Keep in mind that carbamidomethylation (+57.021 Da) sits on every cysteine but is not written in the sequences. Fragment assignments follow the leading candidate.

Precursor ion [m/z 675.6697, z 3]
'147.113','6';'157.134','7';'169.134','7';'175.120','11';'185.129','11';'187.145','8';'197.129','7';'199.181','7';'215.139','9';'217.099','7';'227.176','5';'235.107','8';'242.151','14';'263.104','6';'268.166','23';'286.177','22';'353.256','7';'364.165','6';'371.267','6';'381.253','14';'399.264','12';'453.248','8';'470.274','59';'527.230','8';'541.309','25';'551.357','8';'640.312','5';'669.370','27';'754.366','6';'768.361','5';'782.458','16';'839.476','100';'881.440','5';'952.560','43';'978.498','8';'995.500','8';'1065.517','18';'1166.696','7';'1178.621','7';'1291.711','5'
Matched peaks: y1 +K (147.113), y8 (978.498), y9 +S (1065.517), y10 +I (1178.621), y11 +L (1291.711), b2 +FD (263.104), y3-NH3 (399.264), a2 (235.107)
Interpretation: FDGGEEVLISGEFNDLRK
Match probability: 0.90
PTMs: none
Elemental formula: C89H137N23O31
Calculated monoisotopic mass: 2023.9851 Da
Cleavages seen: 6 of 17
Organism: Homo sapiens
Measured neutral mass: 2023.987 Da
Order not shown by the fragments: F1-D2, G3-V7, G11-R17
Likely co-fragmented peptide: LATLLGLQAPPTR (2+, m/z 675.91): y1 (175.120), b2 (185.129), b3 (286.177), y4 (470.274), y5 (541.309), y6 (669.370), y7 (782.458), y8 (839.476), y9 (952.560), y11 (1166.696)

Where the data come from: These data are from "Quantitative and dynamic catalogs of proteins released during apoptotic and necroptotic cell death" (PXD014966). The sample comes from Homo sapiens. The sample: time: 1 h; method: label-free. Enzyme: trypsin. Dissociation method: HCD.